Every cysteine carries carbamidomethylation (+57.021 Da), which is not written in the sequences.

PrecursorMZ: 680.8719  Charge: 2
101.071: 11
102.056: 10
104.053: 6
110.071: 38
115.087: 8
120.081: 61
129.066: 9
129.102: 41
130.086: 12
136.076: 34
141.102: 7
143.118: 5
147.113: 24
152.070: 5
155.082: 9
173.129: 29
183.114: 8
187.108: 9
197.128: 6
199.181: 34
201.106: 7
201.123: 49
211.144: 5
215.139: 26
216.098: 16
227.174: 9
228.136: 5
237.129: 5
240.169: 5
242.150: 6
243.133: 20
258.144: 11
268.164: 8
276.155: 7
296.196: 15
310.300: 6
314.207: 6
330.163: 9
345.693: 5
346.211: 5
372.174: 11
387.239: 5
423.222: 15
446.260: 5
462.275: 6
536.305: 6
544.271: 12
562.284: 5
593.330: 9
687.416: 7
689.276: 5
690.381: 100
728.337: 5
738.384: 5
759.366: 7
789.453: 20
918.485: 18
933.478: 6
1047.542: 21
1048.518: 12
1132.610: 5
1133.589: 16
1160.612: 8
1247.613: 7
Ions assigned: 147.11 -> y1 +K | 276.16 -> y2 +E | 423.22 -> y3 +F | 536.31 -> y4 +I | 593.33 -> y5 +G | 690.38 -> y6 +P | 345.69 -> y6^2 | 789.45 -> y7 +V | 918.49 -> y8 +E | 1047.54 -> y9 +E | 1160.61 -> y10 +L | 201.12 -> b2 +LS | 314.21 -> b3 +L | 129.10 -> y1-18 | 130.09 -> y1-17 | 258.14 -> y2-18 | 183.11 -> b2-18 | 296.20 -> b3-18 | 173.13 -> a2 | 155.08 -> internal PG | 197.13 -> internal VP | 215.14 -> internal LE-28 | 243.13 -> internal LE | 268.16 -> internal PGI | 330.16 -> internal SLE | 372.17 -> internal LEE | 102.06 -> E immonium | 120.08 -> F immonium
Assignment: LSLEEVPGIFEK - confident
Modified residues: none; Molecular formula: C63H101N13O20; Calculated monoisotopic mass: 1359.7286 Da; Backbone bonds with an ion: 10 of 11; Observed mass: 1359.729 Da

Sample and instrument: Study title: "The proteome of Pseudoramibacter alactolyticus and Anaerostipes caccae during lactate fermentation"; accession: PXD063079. Species listed for the study: Anaerostipes caccae and Pseudoramibacter alactolyticus. Sample conditions: material: cells; time: mid-exponential phase. Cleavage enzyme: trypsin. Peptides were fragmented with HCD and the spectra were recorded on Q Exactive.